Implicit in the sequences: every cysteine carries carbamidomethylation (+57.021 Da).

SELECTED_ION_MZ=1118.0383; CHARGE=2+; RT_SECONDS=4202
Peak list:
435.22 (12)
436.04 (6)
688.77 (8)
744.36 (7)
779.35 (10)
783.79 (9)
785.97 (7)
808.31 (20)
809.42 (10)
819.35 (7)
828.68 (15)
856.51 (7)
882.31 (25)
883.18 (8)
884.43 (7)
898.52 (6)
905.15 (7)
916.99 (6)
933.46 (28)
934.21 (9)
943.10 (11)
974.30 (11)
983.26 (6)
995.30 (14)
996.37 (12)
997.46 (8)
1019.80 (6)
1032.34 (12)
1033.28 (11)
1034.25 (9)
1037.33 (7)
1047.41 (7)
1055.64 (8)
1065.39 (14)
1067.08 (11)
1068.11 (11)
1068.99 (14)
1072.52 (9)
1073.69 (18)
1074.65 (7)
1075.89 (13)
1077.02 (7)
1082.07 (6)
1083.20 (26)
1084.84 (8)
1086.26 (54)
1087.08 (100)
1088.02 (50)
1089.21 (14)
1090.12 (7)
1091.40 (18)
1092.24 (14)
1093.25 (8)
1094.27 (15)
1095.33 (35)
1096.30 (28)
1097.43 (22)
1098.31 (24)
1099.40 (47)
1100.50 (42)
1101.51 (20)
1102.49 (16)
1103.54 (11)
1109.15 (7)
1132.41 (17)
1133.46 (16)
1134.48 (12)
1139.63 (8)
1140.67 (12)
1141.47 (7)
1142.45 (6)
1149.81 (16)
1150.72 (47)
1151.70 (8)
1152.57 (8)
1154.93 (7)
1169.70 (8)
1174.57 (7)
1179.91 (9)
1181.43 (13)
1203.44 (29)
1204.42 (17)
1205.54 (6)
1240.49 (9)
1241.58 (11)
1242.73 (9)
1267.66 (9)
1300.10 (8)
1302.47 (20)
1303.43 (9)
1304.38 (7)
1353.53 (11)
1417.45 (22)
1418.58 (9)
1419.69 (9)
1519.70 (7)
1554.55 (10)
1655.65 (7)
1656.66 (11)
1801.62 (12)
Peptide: GFFEVTHDVAHLTCADFLR - confident, 99%
PTMs: only the fixed ones; Chemical formula: C101H147N27O29S; Bonds covered: 9 of 18; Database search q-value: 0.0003; Observed mass: 2234.062 Da
Labelled peaks: 435.22 (y3) | 819.35 (y14-H2O(2+)) | 882.31 (y7) | 883.18 (y7 isotope) | 905.15 (a8) | 933.46 (y16-H2O(2+) or b8) | 995.30 (y8) | 1032.34 (b9) | 1109.15 (precursor-H2O(2+)) | 1132.41 (y9) | 1203.44 (y10) | 1204.42 (y10 isotope) | 1240.49 (b11) | 1302.47 (y11) | 1303.43 (y11 isotope) | 1353.53 (b12) | 1417.45 (y12) | 1418.58 (y12 isotope) | 1554.55 (y13) | 1655.65 (y14)

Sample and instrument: The protease used was trypsin. Ions fragmented via CID. Low-resolution MS/MS; allow 0.5 m/z on fragment masses.